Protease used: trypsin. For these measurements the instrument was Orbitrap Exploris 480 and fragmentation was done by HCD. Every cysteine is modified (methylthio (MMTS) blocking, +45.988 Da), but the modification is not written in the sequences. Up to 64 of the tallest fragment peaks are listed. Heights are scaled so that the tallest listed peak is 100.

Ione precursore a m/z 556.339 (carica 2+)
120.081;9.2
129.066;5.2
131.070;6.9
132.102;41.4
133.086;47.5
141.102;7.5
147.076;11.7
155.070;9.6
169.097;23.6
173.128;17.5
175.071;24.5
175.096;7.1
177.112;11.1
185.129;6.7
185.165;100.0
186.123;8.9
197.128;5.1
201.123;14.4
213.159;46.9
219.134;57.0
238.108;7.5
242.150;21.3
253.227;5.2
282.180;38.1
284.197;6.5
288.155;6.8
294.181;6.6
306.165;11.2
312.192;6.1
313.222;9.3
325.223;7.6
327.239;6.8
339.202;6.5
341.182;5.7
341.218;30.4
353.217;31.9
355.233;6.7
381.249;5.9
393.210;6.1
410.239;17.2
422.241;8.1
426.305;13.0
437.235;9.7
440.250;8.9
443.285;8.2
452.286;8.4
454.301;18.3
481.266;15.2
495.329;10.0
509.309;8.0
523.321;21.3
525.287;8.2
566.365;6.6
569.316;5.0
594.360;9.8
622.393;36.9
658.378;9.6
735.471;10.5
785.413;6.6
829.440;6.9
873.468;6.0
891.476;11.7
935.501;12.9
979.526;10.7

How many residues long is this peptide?
Number of residues: 12.

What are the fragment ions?
ion	m/z
y1 +L	132.102
y2 +S	219.134
y3 +S	306.165
y7	658.378
b2 +VI	213.159
b3 +A	284.197
b4 +G	341.218
b5 +L	454.301
b7 +PA	622.393
b8 +L	735.471
y2-H2O	201.123
y3-H2O	288.155
a2	185.165
a4	313.222
a5	426.305
internal IAG	242.150
internal LPA	282.180
internal AGLP	339.202
internal PALA	353.217
internal IAGL	355.233
internal PALAS	440.250

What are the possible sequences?
VIAGLPALASSL
ID confidence: high
Also possible: nothing close

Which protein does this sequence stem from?
CP-type G domain-containing protein (AXG93_4697s1010, A0A176VR49), residues 464 to 475.